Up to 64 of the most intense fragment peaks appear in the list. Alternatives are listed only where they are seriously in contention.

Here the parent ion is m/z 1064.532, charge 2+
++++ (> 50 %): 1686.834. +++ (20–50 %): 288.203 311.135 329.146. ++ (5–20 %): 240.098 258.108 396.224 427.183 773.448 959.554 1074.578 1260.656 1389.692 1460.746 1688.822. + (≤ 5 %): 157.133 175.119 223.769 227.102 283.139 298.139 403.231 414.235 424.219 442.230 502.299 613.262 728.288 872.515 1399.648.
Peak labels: 175.12 y1; 288.20 y2; 403.23 y3; 502.30 y4; 773.45 y7; 872.52 y8; 959.55 y9; 1074.58 y10; 1260.66 y11; 1389.69 y12; 1460.75 y13; 1686.83 y15; 258.11 b2; 329.15 b3; 442.23 b4; 240.10 b2-H2O; 311.14 b3-H2O; 424.22 b4-H2O; 414.24 a4; 227.10 int. PE; 298.14 int. PEA; 427.18 int. PEAE; 613.26 int. PEAEW; 728.29 int. PEAEWD
Call: EQAIPEAEWDSVGTIVDIR
Assignment confidence: firm
Mods: none; Bonds covered: 14 of 18; From protein: Putative thioesterase superfamily protein (NVIE_024250, A0A060HNE4); Location: 61-79; Species: Nitrososphaera viennensis; Observed mass: 2127.049 Da; Stretches of unproven order: E1-Q2, P5-E6, G13-I15

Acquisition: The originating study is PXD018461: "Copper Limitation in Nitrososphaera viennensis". Sample source (organism): Nitrososphaera viennensis EN76. Sample conditions: strain: EN76; material: cells; treatment: copper limitation (TETA chelator); time: 13 days; extract: TRIzol protein extract. Digestion: trypsin. What were the spectra measured on? Q Exactive Plus. Processing: isotope clusters collapsed and converted to charge 1; other peaks left as measured.